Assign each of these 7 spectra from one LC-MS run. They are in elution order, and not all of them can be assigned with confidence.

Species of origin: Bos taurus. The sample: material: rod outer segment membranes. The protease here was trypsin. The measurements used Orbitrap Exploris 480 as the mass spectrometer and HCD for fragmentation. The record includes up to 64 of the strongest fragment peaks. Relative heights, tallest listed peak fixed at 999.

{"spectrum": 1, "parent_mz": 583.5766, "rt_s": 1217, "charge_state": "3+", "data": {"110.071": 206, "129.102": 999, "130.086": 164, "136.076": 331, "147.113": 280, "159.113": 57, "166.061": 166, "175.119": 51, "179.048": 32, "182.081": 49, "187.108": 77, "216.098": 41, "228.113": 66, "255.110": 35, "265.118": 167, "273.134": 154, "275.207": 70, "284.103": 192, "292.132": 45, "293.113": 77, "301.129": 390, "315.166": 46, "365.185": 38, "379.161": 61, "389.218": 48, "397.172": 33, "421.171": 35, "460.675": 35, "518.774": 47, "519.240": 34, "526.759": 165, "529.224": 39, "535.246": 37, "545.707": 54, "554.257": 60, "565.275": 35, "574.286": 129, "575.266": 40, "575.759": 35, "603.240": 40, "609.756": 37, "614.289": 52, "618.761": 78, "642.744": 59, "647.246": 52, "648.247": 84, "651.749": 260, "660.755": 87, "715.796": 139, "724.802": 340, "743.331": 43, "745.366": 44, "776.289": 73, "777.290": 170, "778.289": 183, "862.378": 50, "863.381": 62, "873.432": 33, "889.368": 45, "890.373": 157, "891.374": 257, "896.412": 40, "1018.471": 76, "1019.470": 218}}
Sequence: YHPDKNPDNPEAADK and a calcium ion in place of two protons (+37.947 Da), position not fixed by the fragments, probability 40% / another sequence or form, probability 60%
Marked peaks:
- 110.071: imm H
- 129.102: y1-H2O
- 130.086: y1-NH3
- 136.076: imm Y
- 147.113: y1
- 273.134: a2
- 301.129: b2
- 315.166: y3-H2O
- 529.224: y14+++
- 545.707: y10-H2O++
- 609.756: y11-H2O++
- 618.761: y11++
- 715.796: y13-H2O++
- 724.802: y13++

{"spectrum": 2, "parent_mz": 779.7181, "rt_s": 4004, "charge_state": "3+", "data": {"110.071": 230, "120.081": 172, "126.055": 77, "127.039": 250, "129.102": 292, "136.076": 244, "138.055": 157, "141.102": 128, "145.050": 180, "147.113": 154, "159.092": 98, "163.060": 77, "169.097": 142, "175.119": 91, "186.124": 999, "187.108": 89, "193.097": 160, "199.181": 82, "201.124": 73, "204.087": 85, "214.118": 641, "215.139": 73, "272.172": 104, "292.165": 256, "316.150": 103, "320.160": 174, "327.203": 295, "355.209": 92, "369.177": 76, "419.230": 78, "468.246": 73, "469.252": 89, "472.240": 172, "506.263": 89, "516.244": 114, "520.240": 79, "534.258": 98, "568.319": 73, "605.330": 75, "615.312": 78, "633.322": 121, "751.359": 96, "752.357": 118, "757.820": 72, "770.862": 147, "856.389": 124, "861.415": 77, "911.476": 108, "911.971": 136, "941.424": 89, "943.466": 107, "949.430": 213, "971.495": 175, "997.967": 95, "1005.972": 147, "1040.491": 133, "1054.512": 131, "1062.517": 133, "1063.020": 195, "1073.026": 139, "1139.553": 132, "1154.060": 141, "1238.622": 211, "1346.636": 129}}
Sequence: NVIIWGNH[Carbamidomethyl]SSTQYPDVNHAK, probability 75% / another sequence or form, probability 25%
Marked peaks:
- 110.071: imm H
- 129.102: y1-H2O
- 136.076: imm Y
- 147.113: y1
- 159.092: imm W
- 186.124: a2
- 201.124: y2-NH3
- 214.118: b2
- 327.203: b3
- 355.209: y3
- 469.252: y4
- 472.240: y8++
- 568.319: y5
- 770.862: y13++
- 856.389: y15++
- 943.466: y8
- 949.430: y16++
- 1005.972: y17++
- 1062.517: y18++
- 1063.020: y18++ iso1
- 1346.636: y12

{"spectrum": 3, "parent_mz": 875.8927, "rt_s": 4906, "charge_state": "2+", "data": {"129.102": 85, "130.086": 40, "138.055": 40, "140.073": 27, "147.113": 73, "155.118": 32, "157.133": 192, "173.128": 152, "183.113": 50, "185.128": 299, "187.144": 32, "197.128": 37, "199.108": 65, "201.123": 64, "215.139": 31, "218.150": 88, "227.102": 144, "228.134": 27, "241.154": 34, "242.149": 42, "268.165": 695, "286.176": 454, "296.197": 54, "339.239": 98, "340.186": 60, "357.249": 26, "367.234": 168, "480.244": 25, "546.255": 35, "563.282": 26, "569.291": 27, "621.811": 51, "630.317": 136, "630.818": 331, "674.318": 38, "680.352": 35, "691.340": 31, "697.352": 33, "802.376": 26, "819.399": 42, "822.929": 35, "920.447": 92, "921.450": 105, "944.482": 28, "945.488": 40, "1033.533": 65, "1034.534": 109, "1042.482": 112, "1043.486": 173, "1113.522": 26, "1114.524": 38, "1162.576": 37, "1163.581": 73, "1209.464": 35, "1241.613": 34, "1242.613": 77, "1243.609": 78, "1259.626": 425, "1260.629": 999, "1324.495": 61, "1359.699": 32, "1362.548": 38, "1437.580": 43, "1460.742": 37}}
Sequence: VTLLDGSEYSC[Carbamidomethyl]DLEK and a sodium ion in place of a proton (+21.982 Da), position not fixed by the fragments, probability 40% / another sequence or form, probability 60%
Marked peaks:
- 129.102: y1-H2O
- 130.086: y1-NH3
- 147.113: y1
- 173.128: a2
- 183.113: b2-H2O
- 201.123: b2
- 296.197: b3-H2O
- 1209.464: y10
- 1324.495: y11
- 1362.548: b12
- 1437.580: y12

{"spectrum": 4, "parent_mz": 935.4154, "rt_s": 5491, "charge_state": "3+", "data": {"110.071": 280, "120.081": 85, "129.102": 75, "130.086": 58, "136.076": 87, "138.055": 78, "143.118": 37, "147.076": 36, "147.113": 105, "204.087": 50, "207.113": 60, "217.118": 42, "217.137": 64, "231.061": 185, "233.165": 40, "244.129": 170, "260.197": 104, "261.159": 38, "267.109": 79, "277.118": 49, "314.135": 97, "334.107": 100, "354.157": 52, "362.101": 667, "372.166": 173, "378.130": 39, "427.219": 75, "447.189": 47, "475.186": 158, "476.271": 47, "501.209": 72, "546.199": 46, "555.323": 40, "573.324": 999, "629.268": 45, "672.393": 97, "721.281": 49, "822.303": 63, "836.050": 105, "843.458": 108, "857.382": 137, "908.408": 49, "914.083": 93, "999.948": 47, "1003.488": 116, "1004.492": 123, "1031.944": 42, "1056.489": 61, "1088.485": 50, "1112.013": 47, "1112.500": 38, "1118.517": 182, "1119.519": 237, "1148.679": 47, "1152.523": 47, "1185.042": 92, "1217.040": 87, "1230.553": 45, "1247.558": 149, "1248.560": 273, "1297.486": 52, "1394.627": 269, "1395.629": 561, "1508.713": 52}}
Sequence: AYHEQLSVAEITNAC[Carbamidomethyl]FEPANQM[Oxidation]VK with a calcium ion in place of two protons (+37.947 Da); the site is not settled, probability 30% / another sequence or form, probability 70%
Marked peaks:
- 110.071: imm H
- 120.081: imm F
- 129.102: y1-H2O
- 130.086: y1-NH3
- 136.076: imm Y
- 147.113: y1
- 207.113: a2
- 354.157: b3-H2O
- 372.166: b3
- 501.209: b4
- 629.268: b5
- 857.382: y22+++
- 914.083: precursor-CH4SO+++
- 999.948: y18-CH4SO++
- 1031.944: y18++
- 1056.489: y19-CH4SO++
- 1088.485: y19++
- 1152.523: y20++
- 1185.042: y21-CH4SO++
- 1217.040: y21++

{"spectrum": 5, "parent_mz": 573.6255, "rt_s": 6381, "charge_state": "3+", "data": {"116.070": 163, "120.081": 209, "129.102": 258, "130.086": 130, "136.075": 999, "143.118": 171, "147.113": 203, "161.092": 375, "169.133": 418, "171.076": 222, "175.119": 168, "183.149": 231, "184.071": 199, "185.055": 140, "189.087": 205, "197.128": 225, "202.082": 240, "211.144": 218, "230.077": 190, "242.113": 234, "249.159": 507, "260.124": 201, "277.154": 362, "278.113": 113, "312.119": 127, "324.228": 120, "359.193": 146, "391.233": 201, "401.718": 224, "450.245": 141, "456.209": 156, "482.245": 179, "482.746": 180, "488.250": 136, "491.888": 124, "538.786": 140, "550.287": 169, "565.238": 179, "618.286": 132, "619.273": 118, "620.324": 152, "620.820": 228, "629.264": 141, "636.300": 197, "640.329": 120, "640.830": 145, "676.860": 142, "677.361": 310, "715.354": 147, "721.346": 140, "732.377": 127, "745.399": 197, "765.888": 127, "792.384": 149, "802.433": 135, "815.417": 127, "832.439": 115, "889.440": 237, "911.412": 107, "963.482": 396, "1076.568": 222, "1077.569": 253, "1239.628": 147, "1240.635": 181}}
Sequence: unknown

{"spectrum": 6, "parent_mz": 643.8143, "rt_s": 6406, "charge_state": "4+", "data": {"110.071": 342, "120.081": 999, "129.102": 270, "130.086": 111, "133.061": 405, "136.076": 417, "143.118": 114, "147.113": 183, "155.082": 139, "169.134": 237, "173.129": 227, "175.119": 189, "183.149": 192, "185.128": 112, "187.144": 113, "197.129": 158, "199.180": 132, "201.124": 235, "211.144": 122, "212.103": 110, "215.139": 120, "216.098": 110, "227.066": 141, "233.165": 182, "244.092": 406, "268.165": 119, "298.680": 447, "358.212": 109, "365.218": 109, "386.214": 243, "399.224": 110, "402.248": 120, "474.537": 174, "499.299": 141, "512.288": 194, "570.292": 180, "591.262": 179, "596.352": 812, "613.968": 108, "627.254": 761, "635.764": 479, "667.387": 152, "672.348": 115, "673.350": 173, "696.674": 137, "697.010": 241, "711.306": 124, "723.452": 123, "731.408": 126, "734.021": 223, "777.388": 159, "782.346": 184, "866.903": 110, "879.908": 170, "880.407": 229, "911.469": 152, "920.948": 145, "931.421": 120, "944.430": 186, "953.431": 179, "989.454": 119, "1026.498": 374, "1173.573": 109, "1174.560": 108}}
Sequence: DQLQTFSEEHPVLLTEAPLNPR with a calcium ion in place of two protons (+37.947 Da) (unlocalised), probability 40% / another sequence or form, probability 60%
Marked peaks:
- 110.071: imm H
- 120.081: imm F
- 175.119: y1
- 216.098: a2
- 227.066: b2-NH3
- 244.092: b2
- 298.680: y5++
- 386.214: y3
- 499.299: y4
- 596.352: y5
- 613.968: y16+++
- 667.387: y6
- 696.674: y18+++
- 697.010: y18+++ iso1
- 879.908: b15-H2O++
- 880.407: b15-H2O++ iso1
- 944.430: b16-H2O++
- 953.431: b16++

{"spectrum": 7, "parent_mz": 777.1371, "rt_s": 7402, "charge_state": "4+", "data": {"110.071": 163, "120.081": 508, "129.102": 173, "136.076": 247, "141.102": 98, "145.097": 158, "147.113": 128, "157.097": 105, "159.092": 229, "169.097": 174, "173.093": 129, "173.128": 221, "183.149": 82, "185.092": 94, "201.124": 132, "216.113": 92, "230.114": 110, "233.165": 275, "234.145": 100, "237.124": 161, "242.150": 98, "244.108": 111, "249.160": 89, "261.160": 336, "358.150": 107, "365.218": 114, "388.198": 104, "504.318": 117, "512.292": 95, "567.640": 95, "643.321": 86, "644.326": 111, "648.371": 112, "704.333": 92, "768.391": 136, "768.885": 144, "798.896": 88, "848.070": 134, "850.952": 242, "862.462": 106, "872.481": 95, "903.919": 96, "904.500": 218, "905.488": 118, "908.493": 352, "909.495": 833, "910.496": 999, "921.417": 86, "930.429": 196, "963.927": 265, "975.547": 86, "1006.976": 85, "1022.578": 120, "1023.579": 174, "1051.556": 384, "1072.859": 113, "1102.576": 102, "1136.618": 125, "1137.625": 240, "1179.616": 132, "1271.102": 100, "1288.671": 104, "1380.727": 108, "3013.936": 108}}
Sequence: no reliable match